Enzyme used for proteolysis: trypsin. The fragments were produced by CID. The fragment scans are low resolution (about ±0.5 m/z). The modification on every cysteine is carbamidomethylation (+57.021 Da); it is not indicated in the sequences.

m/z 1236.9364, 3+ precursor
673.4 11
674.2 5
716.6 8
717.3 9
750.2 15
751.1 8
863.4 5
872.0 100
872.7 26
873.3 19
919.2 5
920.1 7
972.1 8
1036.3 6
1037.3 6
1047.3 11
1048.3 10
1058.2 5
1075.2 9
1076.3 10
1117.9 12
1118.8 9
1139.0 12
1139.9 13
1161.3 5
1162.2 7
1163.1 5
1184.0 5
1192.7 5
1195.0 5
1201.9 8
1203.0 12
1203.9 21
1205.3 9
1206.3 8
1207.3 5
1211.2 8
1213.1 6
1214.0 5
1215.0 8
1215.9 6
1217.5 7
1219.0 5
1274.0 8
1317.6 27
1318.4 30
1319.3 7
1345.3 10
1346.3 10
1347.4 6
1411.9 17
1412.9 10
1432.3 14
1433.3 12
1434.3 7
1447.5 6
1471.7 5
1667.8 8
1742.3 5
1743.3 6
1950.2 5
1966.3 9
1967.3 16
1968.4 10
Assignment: SSANVEDLAGMSAAGLYESIPNVSPSNPTVFGNAVSR, 90%
Monoisotopic mass: 3707.7737 Da; Mass error: +3.7 ppm; Matched intensity: 49%; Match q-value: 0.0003; Neutral mass: 3707.787 Da
Fragment ions: 673.4 = y13²⁺; 716.6 = y14²⁺; 750.2 = y7; 751.1 = y7 iso1; 872.0 = y17²⁺; 972.1 = y19²⁺; 1036.3 = y20²⁺; 1047.3 = y10; 1058.2 = b11-NH3; 1075.2 = b11; 1117.9 = y21²⁺; 1139.0 = b23²⁺; 1161.3 = y11; 1162.2 = b12; 1163.1 = b12 iso1; 1203.0 = y23²⁺; 1205.3 = a13; 1274.0 = y25²⁺; 1317.6 = y26²⁺; 1345.3 = y13; 1346.3 = y13 iso1; 1411.9 = y28²⁺; 1432.3 = y14; 1433.3 = y14 iso1